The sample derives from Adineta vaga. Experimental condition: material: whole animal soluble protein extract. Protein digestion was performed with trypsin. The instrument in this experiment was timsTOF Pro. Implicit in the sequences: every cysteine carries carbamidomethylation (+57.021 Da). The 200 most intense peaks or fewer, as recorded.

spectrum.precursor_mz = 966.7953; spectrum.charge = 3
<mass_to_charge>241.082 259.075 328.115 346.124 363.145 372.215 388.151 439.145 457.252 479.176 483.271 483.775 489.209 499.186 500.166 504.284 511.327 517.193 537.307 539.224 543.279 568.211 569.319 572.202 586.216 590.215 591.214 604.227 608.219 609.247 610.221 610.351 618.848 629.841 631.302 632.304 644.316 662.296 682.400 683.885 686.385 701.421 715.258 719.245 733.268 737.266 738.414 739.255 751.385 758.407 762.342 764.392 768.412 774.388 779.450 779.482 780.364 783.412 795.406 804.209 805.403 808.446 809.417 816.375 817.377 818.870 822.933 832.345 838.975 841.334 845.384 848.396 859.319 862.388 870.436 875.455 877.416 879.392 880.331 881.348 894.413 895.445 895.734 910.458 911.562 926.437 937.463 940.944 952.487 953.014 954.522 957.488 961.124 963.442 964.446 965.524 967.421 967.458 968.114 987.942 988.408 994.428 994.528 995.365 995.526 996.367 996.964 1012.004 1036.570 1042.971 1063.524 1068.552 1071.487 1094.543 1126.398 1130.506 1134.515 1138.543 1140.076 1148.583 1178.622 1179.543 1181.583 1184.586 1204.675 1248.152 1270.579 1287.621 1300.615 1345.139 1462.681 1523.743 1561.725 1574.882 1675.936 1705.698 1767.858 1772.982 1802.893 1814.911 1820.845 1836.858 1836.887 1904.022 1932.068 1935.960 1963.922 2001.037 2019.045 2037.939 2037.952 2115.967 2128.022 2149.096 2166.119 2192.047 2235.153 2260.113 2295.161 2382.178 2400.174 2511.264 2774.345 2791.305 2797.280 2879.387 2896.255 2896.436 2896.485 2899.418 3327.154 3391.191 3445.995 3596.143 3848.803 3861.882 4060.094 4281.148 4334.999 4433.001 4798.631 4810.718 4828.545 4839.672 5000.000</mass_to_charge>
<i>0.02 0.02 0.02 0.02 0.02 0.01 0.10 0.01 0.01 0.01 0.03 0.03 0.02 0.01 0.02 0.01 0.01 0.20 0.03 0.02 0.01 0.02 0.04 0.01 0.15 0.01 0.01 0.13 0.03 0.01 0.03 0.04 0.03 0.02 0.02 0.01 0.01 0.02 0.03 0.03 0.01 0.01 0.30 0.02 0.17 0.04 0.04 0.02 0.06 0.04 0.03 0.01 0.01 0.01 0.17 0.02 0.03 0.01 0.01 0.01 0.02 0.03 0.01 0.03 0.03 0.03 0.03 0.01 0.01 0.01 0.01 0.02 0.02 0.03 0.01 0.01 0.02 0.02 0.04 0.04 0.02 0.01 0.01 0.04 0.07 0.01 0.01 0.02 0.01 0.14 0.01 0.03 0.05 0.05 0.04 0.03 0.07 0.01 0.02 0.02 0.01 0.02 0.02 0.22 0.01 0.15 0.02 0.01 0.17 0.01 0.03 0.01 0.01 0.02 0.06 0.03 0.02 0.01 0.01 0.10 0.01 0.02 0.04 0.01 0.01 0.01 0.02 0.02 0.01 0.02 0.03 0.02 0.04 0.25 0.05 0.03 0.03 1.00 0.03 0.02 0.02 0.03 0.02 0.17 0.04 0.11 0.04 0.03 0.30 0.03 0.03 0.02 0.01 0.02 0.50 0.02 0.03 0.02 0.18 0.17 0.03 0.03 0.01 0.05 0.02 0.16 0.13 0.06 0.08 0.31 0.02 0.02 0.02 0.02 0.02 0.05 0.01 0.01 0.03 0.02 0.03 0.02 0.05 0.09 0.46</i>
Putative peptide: [-17.0265]-QFEESEFDMPTPIQSIAWPILSHGR
Probability: 99%
Mods: cyclisation to pyroglutamate on the N-terminus; Elemental formula: C132H192N32O40S; Calculated monoisotopic mass: 2897.3694 Da; Mass error: -1.8 ppm; Matched intensity: 51%; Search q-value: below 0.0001
Assigned peaks: int. EES-H2O (328.115), int. EES (346.124), b3 (388.151), int. SEFD (479.176), y8 2+ (483.271), y8 2+ M+1 (483.775), b4-H2O (499.186), b4-NH3 (500.166), b4 (517.193), int. PTPIQ (537.307), y5 (569.319), b5-H2O (586.216), b5 (604.227), y11 2+ (618.848), y6 (682.400), b6-H2O (715.258), b6 (733.268), y7 (779.450), b7 (880.331), parent-NH3 3+ (961.124), b8 (995.365), b8 M+1 (996.367), y9 (1036.570), b9 (1126.398), y14 (1574.882), y15 (1675.936), y16 (1772.982), y17 (1904.022), y18-H2O (2001.037), y18 (2019.045), y19-NH3 (2149.096), y19 (2166.119), y20 (2295.161), y21 (2382.178), y22 (2511.264)